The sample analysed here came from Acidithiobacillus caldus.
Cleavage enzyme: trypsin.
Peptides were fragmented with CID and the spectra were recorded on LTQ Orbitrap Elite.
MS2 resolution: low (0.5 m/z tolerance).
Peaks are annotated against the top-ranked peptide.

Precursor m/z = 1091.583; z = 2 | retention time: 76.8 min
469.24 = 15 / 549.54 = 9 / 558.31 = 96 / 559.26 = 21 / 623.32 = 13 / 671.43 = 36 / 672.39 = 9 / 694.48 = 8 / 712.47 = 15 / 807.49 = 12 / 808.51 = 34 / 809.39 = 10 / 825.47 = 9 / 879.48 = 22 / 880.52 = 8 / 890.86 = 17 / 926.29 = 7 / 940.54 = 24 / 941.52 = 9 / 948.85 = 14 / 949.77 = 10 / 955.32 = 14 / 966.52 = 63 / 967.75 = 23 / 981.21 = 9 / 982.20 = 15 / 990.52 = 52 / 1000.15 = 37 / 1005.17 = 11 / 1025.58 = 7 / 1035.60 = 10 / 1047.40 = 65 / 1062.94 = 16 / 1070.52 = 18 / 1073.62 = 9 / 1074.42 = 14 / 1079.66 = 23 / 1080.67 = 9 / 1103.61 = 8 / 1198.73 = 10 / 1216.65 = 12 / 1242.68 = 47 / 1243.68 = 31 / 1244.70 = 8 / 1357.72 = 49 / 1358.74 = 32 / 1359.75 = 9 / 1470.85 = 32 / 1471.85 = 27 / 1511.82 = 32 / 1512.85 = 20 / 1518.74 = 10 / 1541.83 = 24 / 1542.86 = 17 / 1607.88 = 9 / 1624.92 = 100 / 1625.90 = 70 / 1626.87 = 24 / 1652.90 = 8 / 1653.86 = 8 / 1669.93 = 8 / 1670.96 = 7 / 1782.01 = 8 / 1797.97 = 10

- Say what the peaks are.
  558.31 (y5), 671.43 (y6 +L), 808.51 (y7 +H), 879.48 (y8 +A), 966.52 (y9 +S), 1079.66 (y10 +I), 1242.68 (y11 +Y), 1357.72 (y12 +D), 1470.85 (y13 +I), 1541.83 (y14 +A), 1669.93 (y15 +Q), 1797.97 (y16 +Q), 712.47 (b7), 825.47 (b8 +I), 940.54 (b9 +D), 1103.61 (b10 +Y), 1216.65 (b11 +I), 1511.82 (b14 +SAH), 1624.92 (b15 +L), 1047.40 (b19++), 1652.90 (y15-NH3), 623.32 (b6-H2O), 694.48 (b7-H2O), 807.49 (b8-H2O), 1198.73 (b11-H2O), 1607.88 (b15-NH3), 559.26 (y5 isotope), 672.39 (y6 isotope), 809.39 (y7 isotope), 880.52 (y8 isotope), 941.52 (b9 isotope), 1080.67 (y10 isotope), 1243.68 (y11 isotope), 1358.74 (y12 isotope), 1471.85 (y13 isotope), 1512.85 (b14 isotope), 1542.86 (y14 isotope), 1625.90 (b15 isotope), 1653.86 (y15-NH3 isotope), 1670.96 (y15 isotope)

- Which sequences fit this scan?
  IATVQQAIDYISAHLPKQDA (confidence 0.99)